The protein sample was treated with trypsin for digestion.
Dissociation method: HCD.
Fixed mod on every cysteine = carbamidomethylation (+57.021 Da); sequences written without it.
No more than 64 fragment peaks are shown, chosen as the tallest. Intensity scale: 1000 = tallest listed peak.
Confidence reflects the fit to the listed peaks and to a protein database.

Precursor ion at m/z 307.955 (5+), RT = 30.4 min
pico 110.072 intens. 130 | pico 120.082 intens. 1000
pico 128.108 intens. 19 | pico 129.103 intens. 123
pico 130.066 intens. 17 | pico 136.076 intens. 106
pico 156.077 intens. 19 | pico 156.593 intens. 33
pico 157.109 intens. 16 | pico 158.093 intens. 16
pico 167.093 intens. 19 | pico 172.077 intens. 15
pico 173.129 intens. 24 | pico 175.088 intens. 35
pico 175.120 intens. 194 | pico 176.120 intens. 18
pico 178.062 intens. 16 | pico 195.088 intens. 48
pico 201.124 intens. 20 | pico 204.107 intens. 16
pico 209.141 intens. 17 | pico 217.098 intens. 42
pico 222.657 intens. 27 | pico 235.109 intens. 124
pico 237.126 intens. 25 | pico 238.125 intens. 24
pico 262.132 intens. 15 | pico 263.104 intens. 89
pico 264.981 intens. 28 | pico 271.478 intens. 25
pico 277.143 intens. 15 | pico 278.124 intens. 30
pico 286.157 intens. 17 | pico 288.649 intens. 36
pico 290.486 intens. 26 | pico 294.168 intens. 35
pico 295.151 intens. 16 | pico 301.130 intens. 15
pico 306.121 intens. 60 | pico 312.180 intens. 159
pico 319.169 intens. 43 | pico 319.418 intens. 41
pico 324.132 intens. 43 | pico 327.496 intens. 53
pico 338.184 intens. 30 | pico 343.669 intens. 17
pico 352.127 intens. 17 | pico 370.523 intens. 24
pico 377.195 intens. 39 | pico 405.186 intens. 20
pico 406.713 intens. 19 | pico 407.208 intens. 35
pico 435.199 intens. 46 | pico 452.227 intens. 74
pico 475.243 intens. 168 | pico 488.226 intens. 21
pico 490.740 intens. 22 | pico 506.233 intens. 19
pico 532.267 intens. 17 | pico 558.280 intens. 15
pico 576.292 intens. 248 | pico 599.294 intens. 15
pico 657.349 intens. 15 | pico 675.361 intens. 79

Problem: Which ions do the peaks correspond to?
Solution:
110.07  imm H
120.08  imm F
136.08  imm Y
156.59  y2++
157.11  y1-H2O
158.09  y1-NH3
167.09  internal-GH-CO
173.13  internal-VT-CO
175.12  y1
195.09  internal-GH
201.12  internal-VT
235.11  a2
238.13  y3++
263.10  b2
271.48  y6+++
288.65  y4++
290.49  y7+++
294.17  y2-H2O
295.15  y2-NH3
301.13  internal-YH
306.12  internal-EGH-H2O
312.18  y2
324.13  internal-EGH
338.18  y5++
406.71  y6++
452.23  internal-KEGH
475.24  y3
490.74  y8-H2O++
558.28  y4-H2O
576.29  y4
657.35  y5-H2O
675.36  y5

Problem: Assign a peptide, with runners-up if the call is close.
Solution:
  FDFKEGHVTYHR | 0.99

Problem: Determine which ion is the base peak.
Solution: m/z 120.082 represents imm F, namely the immonium ion of phenylalanine.